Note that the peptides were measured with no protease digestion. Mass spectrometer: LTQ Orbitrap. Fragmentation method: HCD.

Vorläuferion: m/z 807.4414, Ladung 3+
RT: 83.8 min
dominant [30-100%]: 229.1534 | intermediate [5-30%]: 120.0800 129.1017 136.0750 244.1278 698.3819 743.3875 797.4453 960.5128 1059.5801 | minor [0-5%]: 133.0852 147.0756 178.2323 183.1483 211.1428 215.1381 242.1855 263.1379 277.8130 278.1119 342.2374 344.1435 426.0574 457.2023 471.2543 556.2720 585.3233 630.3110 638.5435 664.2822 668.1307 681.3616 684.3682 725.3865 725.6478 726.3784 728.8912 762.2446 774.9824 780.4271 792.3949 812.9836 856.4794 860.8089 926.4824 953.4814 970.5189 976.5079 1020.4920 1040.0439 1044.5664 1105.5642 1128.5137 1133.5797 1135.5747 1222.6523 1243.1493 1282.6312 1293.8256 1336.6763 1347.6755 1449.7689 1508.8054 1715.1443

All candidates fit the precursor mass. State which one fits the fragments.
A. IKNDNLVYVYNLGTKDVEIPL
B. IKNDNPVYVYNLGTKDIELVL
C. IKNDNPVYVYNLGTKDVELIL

Which one? A, IKNDNLVYVYNLGTKDVEIPL.

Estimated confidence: confident, 99%
Marked peaks:
136.0750  imm(Y)
211.1428  y2-H2O
229.1534  y2
242.1855  b2
244.1278  internal-KD
263.1379  internal-VY
278.1119  internal-YN
342.2374  y3
344.1435  internal-DVE
457.2023  internal-NDNL
471.2543  b4
681.3616  y12++
698.3819  b6
725.3865  b12++
780.4271  b7-NH3
797.4453  b7
960.5128  b8
1040.0439  b18++
1059.5801  b9
1222.6523  b10
1336.6763  b11
1449.7689  b12